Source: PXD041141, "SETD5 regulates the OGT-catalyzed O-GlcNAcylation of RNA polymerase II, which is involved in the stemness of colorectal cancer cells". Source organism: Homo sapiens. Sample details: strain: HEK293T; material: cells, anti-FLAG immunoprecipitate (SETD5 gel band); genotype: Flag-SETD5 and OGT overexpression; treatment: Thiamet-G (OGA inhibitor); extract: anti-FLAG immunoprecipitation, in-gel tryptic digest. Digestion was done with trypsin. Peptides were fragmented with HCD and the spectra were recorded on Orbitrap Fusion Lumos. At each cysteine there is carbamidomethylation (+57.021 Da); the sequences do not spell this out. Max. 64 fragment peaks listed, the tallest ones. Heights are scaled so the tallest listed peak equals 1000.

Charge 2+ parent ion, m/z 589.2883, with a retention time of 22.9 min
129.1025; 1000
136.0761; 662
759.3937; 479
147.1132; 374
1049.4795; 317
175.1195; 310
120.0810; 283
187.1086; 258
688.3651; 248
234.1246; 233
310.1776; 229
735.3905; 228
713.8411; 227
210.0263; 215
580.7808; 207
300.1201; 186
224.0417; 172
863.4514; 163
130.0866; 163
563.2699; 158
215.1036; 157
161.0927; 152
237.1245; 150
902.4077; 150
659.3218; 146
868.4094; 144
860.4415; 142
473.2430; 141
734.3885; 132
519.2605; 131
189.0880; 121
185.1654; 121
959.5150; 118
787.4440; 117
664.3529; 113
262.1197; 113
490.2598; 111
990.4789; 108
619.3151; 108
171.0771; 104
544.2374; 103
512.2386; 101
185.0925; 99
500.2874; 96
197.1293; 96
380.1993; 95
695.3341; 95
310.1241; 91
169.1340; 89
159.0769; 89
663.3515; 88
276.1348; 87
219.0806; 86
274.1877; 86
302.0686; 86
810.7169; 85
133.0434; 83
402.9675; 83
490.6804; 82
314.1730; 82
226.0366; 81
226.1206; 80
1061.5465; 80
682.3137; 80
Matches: {"KFQDWYYK": "99%"}
Formula: C59H76N12O14; Precursor mass error: +1.4 ppm; Bonds covered: 6 of 7; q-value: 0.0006; Species: Homo sapiens
Peak identities: 120.0810 is imm. F; 129.1025 is y_1-H2O; 130.0866 is y_1-NH3; 136.0761 is imm. Y; 147.1132 is y_1; 310.1776 is y_2; 473.2430 is y_3; 519.2605 is b_4; 580.7808 is prec-NH3++; 659.3218 is y_4; 868.4094 is b_6; 902.4077 is y_6; 1049.4795 is y_7
Probable co-eluting peptide: DVVQAYPEVR, charge 2, m/z 588.31; its peaks: 175.1195 is y_1; 215.1036 is b_2; 274.1877 is y_2; 314.1730 is b_3; 500.2874 is y_4; 663.3515 is y_5; 734.3885 is y_6